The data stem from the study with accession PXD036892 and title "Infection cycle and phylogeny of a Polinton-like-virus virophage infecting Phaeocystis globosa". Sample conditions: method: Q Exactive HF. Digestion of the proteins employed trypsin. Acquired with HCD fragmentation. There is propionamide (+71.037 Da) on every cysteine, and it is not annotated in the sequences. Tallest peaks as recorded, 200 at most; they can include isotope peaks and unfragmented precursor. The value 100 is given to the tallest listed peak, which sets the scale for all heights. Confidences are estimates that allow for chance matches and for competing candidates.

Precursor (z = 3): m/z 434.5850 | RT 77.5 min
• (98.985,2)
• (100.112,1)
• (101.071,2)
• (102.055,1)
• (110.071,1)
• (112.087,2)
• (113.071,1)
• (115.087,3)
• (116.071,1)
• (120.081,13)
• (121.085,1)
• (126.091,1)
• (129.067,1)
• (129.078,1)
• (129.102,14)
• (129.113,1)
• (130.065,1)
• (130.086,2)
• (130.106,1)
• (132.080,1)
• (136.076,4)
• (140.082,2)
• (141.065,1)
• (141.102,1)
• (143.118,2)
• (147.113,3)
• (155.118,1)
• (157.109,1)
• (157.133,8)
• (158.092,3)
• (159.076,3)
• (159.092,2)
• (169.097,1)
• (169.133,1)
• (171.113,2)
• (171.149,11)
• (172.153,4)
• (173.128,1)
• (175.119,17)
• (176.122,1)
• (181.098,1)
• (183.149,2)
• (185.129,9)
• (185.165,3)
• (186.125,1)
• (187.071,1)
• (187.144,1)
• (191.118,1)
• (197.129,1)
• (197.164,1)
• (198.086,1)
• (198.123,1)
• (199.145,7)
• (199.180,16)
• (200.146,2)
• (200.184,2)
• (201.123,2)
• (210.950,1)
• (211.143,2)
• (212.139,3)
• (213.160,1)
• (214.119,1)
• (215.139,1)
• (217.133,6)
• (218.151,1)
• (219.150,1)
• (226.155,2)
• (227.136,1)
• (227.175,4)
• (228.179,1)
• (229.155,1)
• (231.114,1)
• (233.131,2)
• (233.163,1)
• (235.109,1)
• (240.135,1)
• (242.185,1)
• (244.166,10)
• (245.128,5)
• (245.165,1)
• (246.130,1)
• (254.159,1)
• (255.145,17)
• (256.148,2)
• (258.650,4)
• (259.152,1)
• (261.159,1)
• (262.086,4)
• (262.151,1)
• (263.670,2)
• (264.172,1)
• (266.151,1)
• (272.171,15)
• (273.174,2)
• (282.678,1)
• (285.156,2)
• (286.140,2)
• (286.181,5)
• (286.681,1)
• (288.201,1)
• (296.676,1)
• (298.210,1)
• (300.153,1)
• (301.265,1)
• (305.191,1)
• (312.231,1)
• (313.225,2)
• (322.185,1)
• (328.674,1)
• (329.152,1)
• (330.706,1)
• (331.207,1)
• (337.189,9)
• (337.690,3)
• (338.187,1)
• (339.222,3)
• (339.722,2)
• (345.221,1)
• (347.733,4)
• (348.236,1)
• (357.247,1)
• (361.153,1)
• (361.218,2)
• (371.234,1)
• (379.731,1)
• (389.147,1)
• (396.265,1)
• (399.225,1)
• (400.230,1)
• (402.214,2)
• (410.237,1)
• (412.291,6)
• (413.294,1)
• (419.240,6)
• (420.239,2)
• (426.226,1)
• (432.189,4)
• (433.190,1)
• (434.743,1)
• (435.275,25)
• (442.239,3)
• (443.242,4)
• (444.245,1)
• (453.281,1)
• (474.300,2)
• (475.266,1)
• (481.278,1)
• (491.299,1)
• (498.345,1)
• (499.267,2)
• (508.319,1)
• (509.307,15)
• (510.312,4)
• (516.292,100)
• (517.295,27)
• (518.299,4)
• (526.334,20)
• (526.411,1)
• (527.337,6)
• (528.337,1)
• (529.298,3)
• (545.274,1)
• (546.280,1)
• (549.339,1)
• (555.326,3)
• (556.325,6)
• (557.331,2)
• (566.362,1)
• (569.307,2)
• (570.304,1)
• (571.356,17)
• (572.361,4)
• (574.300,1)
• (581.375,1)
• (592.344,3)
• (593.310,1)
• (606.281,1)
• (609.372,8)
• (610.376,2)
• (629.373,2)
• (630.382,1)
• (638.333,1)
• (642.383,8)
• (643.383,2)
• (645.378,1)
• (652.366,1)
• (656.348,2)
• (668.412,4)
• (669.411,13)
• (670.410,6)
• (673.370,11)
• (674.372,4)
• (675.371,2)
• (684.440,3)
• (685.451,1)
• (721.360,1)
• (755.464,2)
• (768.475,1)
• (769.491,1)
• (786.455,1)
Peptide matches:
* KLAVNM[+15.9949]IPFPR [confident, 99%]
Modifications: oxidation on M6
Chemical formula: C60H100N16O14S
Calculated monoisotopic mass: 1300.7326 Da
Matched intensity: 55%
Cleavages seen: 9 of 10
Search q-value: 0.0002
Stretches of unproven order: K1-L2
Labelled peaks: 112.087 (immonium R-NH3); 120.081 (immonium F); 121.085 (immonium F isotope); 129.113 (immonium R); 143.118 (int. AV-CO); 157.109 (y1-H2O); 157.133 (int. LA-CO); 158.092 (y1-NH3); 171.113 (int. AV); 175.119 (y1); 176.122 (y1 isotope); 183.149 (int. IP-CO); 185.129 (int. LA); 186.125 (int. VN-CO); 211.143 (int. IP); 214.119 (int. VN); 217.133 (int. PF-CO); 242.185 (b2); 245.128 (int. PF); 246.130 (int. PF isotope); 254.159 (y2-H2O); 255.145 (y2-NH3); 256.148 (y2-NH3 isotope); 258.650 (y4++); 259.152 (y4++ isotope); 262.086 (int. NM[+15.9949]); 263.670 (b5++); 264.172 (b5++ isotope); 272.171 (y2); 273.174 (y2 isotope); 285.156 (int. AVN); 313.225 (b3); 328.674 (b6-NH3++); 337.189 (b6++); 337.690 (b6++ isotope); 361.153 (int. VNM[+15.9949]); 402.214 (y3-NH3); 412.291 (b4); 413.294 (b4 isotope); 419.240 (y3); 420.239 (y3 isotope); 432.189 (int. AVNM[+15.9949]); 433.190 (int. AVNM[+15.9949] isotope); 499.267 (y4-NH3); 508.319 (b5-H2O); 509.307 (b5-NH3); 510.312 (b5-NH3 isotope); 516.292 (y4); 517.295 (y4 isotope); 518.299 (y4 2nd isotope); 526.334 (b5); 527.337 (b5 isotope); 528.337 (b5 2nd isotope); 609.372 (b6-CH4SO); 610.376 (b6-CH4SO isotope); 629.373 (y5); 630.382 (y5 isotope); 645.378 (a6); 656.348 (b6-NH3); 673.370 (b6); 674.372 (b6 isotope); 675.371 (b6 2nd isotope); 786.455 (b7)